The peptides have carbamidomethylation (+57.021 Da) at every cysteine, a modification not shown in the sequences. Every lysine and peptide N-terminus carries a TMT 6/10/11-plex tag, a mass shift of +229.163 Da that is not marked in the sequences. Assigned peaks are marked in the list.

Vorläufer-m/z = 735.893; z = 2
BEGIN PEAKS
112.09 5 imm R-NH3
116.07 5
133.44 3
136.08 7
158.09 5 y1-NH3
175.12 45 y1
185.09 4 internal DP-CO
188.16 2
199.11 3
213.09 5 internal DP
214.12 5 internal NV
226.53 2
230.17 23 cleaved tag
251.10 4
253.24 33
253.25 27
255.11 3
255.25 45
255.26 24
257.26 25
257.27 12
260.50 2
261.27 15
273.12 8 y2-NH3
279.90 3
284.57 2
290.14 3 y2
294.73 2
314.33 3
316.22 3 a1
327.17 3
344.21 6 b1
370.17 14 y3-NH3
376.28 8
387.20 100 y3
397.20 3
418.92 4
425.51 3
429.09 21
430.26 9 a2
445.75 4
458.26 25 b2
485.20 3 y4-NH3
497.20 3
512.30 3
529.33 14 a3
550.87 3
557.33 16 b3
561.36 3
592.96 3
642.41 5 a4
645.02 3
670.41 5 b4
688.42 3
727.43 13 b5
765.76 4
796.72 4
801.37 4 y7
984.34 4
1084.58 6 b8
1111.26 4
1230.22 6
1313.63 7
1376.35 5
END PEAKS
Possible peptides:
1) NNVIGIEDPDR	0.99
Calculated monoisotopic mass: 1469.7677 Da | Backbone bonds with an ion: 8 of 10 | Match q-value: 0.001 | Protein match: Ependymin-like (A0A3Q2CNJ9) | Protein positions: 174-184 | Peptide ends: one end was not made by the enzyme

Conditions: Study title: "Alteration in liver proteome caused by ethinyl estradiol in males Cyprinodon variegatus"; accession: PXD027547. The analysed material came from Cyprinodon variegatus. Sample conditions: run type: fraction series; material: liver; sex: male; TMT mix: 5 ethinyl estradiol 100 ng/L pools and 5 solvent control (DMSO) pools; time: 7 days exposure. Digestion was done with trypsin. Instrument: LTQ Orbitrap Elite.